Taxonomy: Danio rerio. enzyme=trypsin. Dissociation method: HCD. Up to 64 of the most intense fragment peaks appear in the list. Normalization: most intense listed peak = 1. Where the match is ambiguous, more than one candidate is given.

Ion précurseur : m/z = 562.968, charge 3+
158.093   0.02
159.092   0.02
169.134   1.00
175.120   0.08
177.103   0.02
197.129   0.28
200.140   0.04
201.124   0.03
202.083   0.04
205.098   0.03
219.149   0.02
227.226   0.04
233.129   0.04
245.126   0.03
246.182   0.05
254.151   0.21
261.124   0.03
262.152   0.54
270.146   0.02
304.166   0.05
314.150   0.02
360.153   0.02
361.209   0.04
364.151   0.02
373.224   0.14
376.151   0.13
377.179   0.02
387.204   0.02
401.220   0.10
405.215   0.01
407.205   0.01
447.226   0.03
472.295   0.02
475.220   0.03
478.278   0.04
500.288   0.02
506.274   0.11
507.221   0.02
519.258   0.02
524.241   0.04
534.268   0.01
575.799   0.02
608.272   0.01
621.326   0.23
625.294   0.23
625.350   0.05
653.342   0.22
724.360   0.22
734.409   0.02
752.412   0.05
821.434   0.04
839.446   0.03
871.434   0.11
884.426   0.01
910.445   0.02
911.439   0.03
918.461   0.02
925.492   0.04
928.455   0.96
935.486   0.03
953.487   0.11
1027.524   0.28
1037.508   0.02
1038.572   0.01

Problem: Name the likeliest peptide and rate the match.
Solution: RYSVFVSNIPYDVK (prob. 99%)

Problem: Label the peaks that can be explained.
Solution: y2 246.182, y3 361.209, y5 621.326, y6 734.409, y8 935.486, b3 407.205, b4 506.274, b5 653.342, b6 752.412, b7 839.446, b8 953.487, y8-NH3 918.461, b4-NH3++ 245.126, b7-H2O 821.434, a4 478.278, a5 625.350, a8 925.492